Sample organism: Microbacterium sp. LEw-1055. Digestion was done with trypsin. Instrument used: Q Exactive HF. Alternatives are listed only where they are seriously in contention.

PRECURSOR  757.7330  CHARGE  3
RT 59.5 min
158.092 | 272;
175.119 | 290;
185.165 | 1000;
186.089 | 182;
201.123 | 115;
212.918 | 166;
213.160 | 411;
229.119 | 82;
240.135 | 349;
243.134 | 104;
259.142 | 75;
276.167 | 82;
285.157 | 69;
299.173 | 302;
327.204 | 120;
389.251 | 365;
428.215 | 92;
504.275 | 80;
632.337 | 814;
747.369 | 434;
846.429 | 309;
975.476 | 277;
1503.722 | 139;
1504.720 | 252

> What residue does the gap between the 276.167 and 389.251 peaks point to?
The gap amounts to 113.084; the matching residue is leucine or isoleucine (L/I) at residue mass 113.084.

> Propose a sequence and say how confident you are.
#1 LVNALEKPTSGSVEVDGADITR: 0.99

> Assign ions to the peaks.
158.092 y1-NH3
175.119 y1
185.165 a2
186.089 internal-NA
201.123 internal-VE-CO
213.160 b2
229.119 internal-VE
243.134 internal-LE
259.142 y2-NH3
276.167 y2
285.157 internal-VNA
299.173 internal-NAL
327.204 b3
389.251 y3
428.215 internal-NALE
504.275 y4
632.337 y6
747.369 y7
846.429 y8
975.476 y9
1503.722 y15
1504.720 y15 iso1

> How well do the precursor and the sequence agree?
Theoretical m/z = 757.7324, thus error = +0.8 ppm.

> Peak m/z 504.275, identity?
What appears at m/z 504.275 is y4, namely the last 4 residues (DITR), charge 1+.